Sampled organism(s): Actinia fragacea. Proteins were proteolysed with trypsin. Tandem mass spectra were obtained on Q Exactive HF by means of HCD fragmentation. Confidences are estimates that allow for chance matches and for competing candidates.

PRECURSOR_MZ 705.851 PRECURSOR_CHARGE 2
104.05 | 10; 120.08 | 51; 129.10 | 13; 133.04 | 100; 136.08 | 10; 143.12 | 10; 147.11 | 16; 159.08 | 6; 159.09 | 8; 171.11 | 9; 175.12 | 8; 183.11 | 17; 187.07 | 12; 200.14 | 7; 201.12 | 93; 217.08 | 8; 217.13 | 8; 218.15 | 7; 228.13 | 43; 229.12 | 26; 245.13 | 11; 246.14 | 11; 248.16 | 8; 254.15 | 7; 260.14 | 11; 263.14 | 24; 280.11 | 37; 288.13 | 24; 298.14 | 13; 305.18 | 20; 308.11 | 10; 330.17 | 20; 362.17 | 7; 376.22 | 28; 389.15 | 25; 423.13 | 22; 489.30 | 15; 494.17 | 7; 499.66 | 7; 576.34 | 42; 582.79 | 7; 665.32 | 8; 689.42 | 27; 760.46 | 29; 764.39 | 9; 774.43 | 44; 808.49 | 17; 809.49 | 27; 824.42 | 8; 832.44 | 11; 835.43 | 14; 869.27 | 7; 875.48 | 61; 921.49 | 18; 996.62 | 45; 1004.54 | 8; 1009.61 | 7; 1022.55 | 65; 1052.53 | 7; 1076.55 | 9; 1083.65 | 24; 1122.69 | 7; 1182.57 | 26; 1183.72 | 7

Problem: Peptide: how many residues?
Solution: A total of 13 residues.

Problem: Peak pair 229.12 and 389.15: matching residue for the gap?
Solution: Observed difference: 160.03. Matching residue: cysteine (C) with carbamidomethylation. Residue mass: 160.03.

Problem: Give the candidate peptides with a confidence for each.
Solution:
1. DLC[Carbamidomethyl]FDALSLAGTK (99%)

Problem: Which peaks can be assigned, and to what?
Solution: F immonium 120.08; y(1)-H2O 129.10; C(cam) immonium 133.04; y(1) 147.11; int. GT 159.08; int. DA 187.07; a(2) 201.12; b(2) 229.12; y(2) 248.16; int. C[Carbamidomethyl]F-CO 280.11; y(3) 305.18; int. C[Carbamidomethyl]F 308.11; y(4) 376.22; b(3) 389.15; int. C[Carbamidomethyl]FD 423.13; y(5) 489.30; int. C[Carbamidomethyl]FDA 494.17; y(6) 576.34; y(11)-H2O²⁺ 582.79; y(7) 689.42; y(8) 760.46; y(9) 875.48; y(10)-H2O 1004.54; y(10) 1022.55; y(11) 1182.57

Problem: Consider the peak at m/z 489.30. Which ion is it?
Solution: m/z 489.30 = y(5); the last 5 residues (LAGTK), charge 1+.

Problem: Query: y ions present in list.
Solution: y1, y2, y3, y4, y5, y6, y7, y8, y9, y10 and y11.

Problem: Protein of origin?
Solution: Vitellogenin-1-like isoform X1 (LOC116292966, A0A6P8HU09, Actinia tenebrosa), residues 395 to 407.

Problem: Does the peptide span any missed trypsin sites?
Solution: Zero.